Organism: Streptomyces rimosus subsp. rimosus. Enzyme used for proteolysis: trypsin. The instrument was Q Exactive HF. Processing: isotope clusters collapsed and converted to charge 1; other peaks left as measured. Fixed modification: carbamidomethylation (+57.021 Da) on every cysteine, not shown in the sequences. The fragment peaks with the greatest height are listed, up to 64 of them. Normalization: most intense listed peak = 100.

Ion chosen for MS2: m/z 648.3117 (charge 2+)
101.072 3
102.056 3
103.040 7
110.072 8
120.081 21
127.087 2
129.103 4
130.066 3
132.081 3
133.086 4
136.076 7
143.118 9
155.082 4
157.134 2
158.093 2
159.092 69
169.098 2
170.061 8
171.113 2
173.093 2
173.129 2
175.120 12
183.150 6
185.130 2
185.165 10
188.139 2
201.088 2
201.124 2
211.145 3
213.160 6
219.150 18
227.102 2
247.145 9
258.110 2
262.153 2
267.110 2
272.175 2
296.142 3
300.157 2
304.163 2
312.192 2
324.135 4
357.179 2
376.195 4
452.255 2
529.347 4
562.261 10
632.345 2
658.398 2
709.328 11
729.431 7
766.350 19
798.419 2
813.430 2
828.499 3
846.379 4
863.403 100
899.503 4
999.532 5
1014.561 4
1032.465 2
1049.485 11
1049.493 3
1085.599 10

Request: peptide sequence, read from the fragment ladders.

The neutral mass of the precursor (m/z 648.3117, 2+) is 1294.609 Da.

We read the y series from the C-terminus, starting from water plus a proton (19.018):
y1 175.120: +156.102 = R
y2 262.153: +87.033 = S
y3 376.195: +114.042 = N
y? 562.261: +186.066 = a gap that could be W, or A + D, or E + G
y? 709.328: +147.067 = F
y? 766.350: +57.022 = G
y? 863.403: +97.053 = P
y? 1049.485: +186.082 = W
MH+ - last y ion: 246.13 = a gap that could be F + V

So far the sequence reads [246.13]WPGF[186.066]NSR, with masses in place of the unread parts.

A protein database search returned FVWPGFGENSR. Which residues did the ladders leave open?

- FV: calculated 246.137, observed 246.13
- GE: calculated 186.064, observed 186.066
The peptide's calculated mass is 1294.609 Da.

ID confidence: 99%
Explained peaks: 175.12 y1 | 262.15 y2 | 376.20 y3 | 562.26 y5 | 709.33 y6 | 766.35 y7 | 863.40 y8 | 1049.49 y9 | 247.15 b2 | 158.09 y1-NH3 | 846.38 y8-NH3 | 1032.47 y9-NH3 | 219.15 a2 | 127.09 internal PG-CO | 155.08 internal PG | 102.06 imm E | 120.08 imm F | 159.09 imm W